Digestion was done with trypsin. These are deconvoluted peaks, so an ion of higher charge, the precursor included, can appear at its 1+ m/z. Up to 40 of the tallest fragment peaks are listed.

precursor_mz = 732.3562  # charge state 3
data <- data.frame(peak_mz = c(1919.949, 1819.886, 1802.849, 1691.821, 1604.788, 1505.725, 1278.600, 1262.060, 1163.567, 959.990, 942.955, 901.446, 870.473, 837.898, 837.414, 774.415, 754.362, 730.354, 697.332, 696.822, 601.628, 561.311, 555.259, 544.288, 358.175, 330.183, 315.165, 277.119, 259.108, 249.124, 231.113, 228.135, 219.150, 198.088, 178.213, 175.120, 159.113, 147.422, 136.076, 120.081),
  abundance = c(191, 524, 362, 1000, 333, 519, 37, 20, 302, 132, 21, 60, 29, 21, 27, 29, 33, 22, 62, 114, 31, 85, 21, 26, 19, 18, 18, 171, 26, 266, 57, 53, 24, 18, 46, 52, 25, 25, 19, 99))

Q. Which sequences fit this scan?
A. EFVQSVLNDSSELADETRR
Confidence: 0.99

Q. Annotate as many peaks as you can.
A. imm. F 120.081, y(1) 175.120, internal-VQ 228.135, a(2) 249.124, b(2)-18 259.108, b(2) 277.119, internal-VQS 315.165, b(3)-18 358.175, y(4)-17 544.288, y(4) 561.311, y(12)^2 696.822, y(6)-17 730.354, y(15)-18^2 837.414, y(15)-17^2 837.898, y(16)-18^2 901.446, y(10) 1163.567, y(11) 1278.600, y(13) 1505.725, y(14) 1604.788, y(15) 1691.821, y(16)-17 1802.849, y(16) 1819.886

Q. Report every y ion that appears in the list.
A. y1, y4, y10, y11, y12, y13, y14, y15 and y16.

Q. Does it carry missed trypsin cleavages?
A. Missed cleavages: 1; C-terminal to R18.